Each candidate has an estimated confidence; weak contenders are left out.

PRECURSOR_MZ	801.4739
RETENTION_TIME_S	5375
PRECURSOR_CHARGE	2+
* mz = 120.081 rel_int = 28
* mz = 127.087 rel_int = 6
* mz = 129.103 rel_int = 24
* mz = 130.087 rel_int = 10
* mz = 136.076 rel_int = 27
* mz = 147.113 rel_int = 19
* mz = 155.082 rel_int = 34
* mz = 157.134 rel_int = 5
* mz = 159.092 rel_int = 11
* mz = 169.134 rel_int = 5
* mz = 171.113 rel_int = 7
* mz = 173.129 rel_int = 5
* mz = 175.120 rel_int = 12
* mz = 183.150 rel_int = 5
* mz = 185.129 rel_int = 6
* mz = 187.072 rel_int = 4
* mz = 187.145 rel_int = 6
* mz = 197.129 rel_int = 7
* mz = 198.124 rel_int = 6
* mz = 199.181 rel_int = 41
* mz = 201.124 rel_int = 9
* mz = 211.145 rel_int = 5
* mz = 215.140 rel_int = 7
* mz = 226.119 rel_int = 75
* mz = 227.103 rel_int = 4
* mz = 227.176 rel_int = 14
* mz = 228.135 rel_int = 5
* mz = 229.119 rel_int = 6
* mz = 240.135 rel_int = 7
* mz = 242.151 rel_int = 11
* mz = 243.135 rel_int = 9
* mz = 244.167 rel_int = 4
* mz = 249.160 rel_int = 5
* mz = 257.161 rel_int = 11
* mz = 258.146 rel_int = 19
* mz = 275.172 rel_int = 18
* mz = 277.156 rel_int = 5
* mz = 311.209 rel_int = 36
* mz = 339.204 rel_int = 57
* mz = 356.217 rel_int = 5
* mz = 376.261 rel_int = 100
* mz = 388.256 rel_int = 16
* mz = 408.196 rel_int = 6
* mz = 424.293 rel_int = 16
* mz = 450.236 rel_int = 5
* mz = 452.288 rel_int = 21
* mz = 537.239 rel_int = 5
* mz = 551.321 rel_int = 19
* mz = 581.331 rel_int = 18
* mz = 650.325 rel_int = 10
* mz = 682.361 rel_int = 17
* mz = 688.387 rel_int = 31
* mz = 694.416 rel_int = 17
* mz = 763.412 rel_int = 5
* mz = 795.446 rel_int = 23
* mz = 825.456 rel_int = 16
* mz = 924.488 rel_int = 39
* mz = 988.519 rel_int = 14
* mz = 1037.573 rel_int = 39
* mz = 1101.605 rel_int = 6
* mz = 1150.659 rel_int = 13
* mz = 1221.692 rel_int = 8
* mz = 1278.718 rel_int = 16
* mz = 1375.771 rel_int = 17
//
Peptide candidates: {"LIPGALLELMYIQK": 0.99}
Modified residues: none | Monoisotopic mass: 1600.9262 Da | Mass error: +4.4 ppm | Intensity explained: 60% | Cleavages seen: 12 of 13 | Observed mass: 1600.933 Da | Residues the ladder does not order: none
Peaks accounted for: y1-18 = 129.10, y1-17 = 130.09, Imm-Y = 136.08, y1 = 147.11, a2 = 199.18, int PGA = 226.12, b2 = 227.18, int GAL = 242.15, y2-18 = 257.16, y2-17 = 258.15, y2 = 275.17, int IPGA = 339.20, int LLE = 356.22, y3 = 388.26, int LMY = 408.20, a5 = 424.29, b5 = 452.29, int ELMY = 537.24, y4 = 551.32, int PGALLE = 581.33, y5 = 682.36, y12(2+) = 688.39, y6 = 795.45, y7 = 924.49, y8 = 1037.57, y9 = 1150.66, y10 = 1221.69, y11 = 1278.72, y12 = 1375.77

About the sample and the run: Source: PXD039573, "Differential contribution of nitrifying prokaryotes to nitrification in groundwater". Sample details: material: groundwater filter biomass (0.2 µm); setting: karstic carbonate rock aquifer groundwater; extract: phenol-chloroform protein extract, in-gel tryptic digest. Protein cleavage by trypsin. Precursors were fragmented using HCD; instrument: Q Exactive HF.